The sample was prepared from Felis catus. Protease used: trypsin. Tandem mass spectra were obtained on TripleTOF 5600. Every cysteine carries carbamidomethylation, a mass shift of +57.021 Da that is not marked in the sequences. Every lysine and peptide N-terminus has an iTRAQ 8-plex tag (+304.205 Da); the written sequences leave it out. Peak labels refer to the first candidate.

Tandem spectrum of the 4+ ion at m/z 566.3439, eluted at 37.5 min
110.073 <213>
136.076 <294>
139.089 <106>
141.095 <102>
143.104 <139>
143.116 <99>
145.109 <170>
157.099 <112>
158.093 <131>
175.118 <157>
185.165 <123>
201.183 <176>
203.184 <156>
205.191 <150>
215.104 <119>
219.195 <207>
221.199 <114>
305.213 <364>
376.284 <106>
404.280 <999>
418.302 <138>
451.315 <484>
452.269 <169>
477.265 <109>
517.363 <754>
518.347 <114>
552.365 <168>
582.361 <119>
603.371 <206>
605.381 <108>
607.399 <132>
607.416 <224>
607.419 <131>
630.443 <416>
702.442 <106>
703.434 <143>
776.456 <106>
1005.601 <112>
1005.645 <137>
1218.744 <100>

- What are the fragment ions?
  175.118 y(1), 607.419 y(2), 1005.645 y(6), 1218.744 y(8), 404.280 b(1), 517.363 b(2), 630.443 b(3), 158.093 y(1)-NH3, 776.456 y(4)-NH3, 376.284 a(1), 305.213 tag ion

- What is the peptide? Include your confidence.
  {"VIIVDAENVLVADKR": "99%"}

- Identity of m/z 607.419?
  Assignment for m/z 607.419: y(2), i.e. the last 2 residues (KR), charge 1+.